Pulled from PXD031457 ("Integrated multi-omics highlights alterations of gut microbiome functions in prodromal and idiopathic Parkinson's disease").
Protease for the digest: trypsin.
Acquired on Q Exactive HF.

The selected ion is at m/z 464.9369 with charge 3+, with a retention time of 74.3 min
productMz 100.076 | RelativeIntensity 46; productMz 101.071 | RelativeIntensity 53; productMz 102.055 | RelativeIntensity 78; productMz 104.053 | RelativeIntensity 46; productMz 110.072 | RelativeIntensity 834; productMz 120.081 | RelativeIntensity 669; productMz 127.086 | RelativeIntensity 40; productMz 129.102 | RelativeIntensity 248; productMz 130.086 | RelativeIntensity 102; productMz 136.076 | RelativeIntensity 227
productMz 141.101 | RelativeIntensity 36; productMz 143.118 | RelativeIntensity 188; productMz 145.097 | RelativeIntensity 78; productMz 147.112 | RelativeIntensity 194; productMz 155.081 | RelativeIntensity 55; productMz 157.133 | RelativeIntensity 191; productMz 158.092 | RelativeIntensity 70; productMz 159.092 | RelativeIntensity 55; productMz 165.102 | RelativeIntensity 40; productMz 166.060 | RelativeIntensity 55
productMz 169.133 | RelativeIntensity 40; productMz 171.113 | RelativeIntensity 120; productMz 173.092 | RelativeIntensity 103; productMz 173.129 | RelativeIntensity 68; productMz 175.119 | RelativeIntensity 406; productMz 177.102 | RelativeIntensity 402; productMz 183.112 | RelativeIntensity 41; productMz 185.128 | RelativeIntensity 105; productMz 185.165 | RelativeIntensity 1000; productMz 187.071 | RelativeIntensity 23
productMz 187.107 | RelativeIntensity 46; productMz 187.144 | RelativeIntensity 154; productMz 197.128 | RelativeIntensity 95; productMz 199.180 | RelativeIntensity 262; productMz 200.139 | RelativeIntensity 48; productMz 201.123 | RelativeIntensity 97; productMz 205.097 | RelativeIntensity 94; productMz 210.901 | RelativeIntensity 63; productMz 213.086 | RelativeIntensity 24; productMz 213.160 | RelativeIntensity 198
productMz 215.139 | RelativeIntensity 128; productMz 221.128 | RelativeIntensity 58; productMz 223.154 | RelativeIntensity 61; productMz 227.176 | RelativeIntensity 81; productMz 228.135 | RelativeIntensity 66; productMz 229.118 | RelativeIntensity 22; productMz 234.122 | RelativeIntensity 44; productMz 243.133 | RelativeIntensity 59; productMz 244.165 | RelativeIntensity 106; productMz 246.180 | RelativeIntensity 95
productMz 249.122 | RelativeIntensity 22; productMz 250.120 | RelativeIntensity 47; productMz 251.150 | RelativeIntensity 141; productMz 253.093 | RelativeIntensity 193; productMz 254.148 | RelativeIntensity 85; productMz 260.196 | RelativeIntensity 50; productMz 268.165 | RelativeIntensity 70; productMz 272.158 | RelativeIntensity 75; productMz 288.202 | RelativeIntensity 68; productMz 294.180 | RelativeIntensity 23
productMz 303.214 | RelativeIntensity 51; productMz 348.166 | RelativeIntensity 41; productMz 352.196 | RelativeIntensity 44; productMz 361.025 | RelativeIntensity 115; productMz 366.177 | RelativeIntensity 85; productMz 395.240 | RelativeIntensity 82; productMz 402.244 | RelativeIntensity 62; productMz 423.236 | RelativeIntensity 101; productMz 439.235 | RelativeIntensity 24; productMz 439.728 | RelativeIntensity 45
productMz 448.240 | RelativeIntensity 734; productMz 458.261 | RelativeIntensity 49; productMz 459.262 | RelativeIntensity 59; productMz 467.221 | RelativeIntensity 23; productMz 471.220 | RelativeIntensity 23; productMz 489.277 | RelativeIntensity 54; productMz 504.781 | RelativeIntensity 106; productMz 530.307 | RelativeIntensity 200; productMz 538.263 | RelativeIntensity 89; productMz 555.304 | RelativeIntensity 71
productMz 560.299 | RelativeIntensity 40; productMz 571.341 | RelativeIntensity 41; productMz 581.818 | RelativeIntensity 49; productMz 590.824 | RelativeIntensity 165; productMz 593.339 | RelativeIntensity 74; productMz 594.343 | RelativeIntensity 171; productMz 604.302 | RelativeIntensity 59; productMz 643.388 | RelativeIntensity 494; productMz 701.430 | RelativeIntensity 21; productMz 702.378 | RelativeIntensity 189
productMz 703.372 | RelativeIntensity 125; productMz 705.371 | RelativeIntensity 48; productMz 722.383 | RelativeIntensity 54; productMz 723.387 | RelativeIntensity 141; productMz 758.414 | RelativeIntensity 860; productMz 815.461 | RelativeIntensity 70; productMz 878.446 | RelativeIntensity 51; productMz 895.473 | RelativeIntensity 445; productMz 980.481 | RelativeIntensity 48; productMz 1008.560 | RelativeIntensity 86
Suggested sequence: LVATLHDIQNLR, possible; alternatively LVATLHDIQNIR, possible
Neutral mass: 1391.789 Da
Ion assignments, assuming the first:
- y1, 175.119
- y2, 288.202
- y3, 402.244
- y4, 530.307
- y5, 643.388
- y6, 758.414
- y7, 895.473
- y7++, 448.240
- y8, 1008.560
- y8++, 504.781
- y9++, 555.304
- y10++, 590.824
- b2, 213.160
- y1-NH3, 158.092
- y7-NH3, 878.446
- y7-H2O++, 439.235
- y7-NH3++, 439.728
- y10-H2O++, 581.818
- a2, 185.165
- p-NH3+++, 459.262
- internal-VA-CO, 143.118
- internal-AT-CO, 145.097
- internal-AT-H2O, 155.081
- internal-VA, 171.113
- internal-AT, 173.092
- internal-TL-CO, 187.144
- internal-TL-H2O, 197.128
- internal-NL-CO, 200.139
- internal-DI-CO, 201.123
- internal-TL, 215.139
- internal-LH-CO, 223.154
- internal-NL, 228.135
- internal-DI, 229.118
- internal-LH, 251.150
- internal-HD, 253.093
- internal-VAT-H2O, 254.148
- internal-VAT, 272.158
- internal-TLH, 352.196
- internal-LHD, 366.177
- internal-ATLH, 423.236
- internal-TLHD, 467.221
- internal-DIQN, 471.220
- immonium Q, 101.071
- immonium H, 110.072